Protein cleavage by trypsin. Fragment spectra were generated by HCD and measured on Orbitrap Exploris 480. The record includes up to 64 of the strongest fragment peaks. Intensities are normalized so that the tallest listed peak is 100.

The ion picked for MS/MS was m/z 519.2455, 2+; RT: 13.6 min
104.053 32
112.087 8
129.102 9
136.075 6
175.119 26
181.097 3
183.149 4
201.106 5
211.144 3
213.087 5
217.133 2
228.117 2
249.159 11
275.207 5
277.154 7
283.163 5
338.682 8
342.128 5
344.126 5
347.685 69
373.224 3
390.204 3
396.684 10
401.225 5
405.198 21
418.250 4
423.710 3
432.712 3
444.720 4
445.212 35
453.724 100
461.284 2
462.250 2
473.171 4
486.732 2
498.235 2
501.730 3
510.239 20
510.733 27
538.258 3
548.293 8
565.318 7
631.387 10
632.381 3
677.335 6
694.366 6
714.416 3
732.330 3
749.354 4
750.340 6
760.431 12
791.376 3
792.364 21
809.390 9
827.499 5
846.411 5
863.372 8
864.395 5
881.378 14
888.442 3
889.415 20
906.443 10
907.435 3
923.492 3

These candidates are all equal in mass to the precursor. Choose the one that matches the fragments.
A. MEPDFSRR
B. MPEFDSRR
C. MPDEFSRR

Answer: C, MPDEFSRR. Series b and y, matched ions: 8 for A, 7 for B and 13 for C.

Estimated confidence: 99%
Peak identities:
453.724 → y7 2+
347.685 → y5 2+
445.212 → y7-NH3 2+
104.053 → imm M
510.733 → prec-NH3 2+
175.119 → y1
405.198 → y6 2+
792.364 → y6-NH3
510.239 → prec-H2O 2+
889.415 → y7-NH3
396.684 → y6-NH3 2+
906.443 → y7
809.390 → y6
863.372 → b7
112.087 → imm R-NH3
338.682 → y5-H2O 2+
548.293 → y4-NH3
565.318 → y4
677.335 → y5-NH3
694.366 → y5
213.087 → int PD
401.225 → y3-NH3
283.163 → y4 2+
344.126 → b3
201.106 → a2
342.128 → int PDE
473.171 → b4
444.720 → y7-H2O 2+
418.250 → y3
791.376 → y6-H2O
888.442 → y7-H2O
732.330 → int PDEFSR
Further peaks fit a co-eluting peptide: LYELGGTRK (2+, m/z 518.79): b2 277.154, y4 461.284, y6 631.387, y7 760.431, y8 923.492